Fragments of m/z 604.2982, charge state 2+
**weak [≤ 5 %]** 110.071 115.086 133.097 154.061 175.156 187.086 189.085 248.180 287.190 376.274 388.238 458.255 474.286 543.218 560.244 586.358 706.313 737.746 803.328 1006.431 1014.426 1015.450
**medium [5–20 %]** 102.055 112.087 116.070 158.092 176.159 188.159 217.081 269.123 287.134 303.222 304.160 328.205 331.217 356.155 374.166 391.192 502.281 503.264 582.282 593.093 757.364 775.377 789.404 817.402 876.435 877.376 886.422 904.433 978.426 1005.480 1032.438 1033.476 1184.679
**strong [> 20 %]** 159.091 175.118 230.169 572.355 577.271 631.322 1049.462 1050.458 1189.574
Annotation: 102.055 -> imm(E), 112.087 -> imm(R-NH3), 158.092 -> y1-NH3, 159.091 -> imm(W), 175.118 -> y1, 189.085 -> int(SE-CO), 217.081 -> int(SE), 230.169 -> cleaved tag, 287.134 -> y2-NH3, 303.222 -> a1, 304.160 -> y2, 331.217 -> b1, 374.166 -> y3-NH3, 388.238 -> b2, 391.192 -> y3, 474.286 -> a3, 502.281 -> b3, 560.244 -> y4-NH3, 577.271 -> y4, 631.322 -> b4, 706.313 -> y5, 789.404 -> a5, 803.328 -> y6-NH3, 817.402 -> b5, 876.435 -> a6, 877.376 -> y7, 886.422 -> b6-H2O, 904.433 -> b6, 1005.480 -> a7, 1033.476 -> b7
Proposed peptide: [+229.1629]-TGNEWSER
Conf.: 99%
Other candidates: nothing close
Elemental formula: C48[13C]4H79N14[15N]O18; Theoretical neutral mass: 1206.5832 Da; Backbone bonds with an ion: 7 of 7; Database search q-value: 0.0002; Protein: Poly [ADP-ribose] polymerase (NEMVEDRAFT_v1g88355, A7RNW1); Position in protein: 575-582; Organism: Nematostella vectensis; Precursor neutral mass: 1206.582 Da

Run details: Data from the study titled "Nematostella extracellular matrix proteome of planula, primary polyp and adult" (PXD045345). Species sampled: Nematostella vectensis. Experimental condition: material: decellularized mesoglea (extracellular matrix). The proteins had been digested by trypsin. The spectra were recorded on Q Exactive.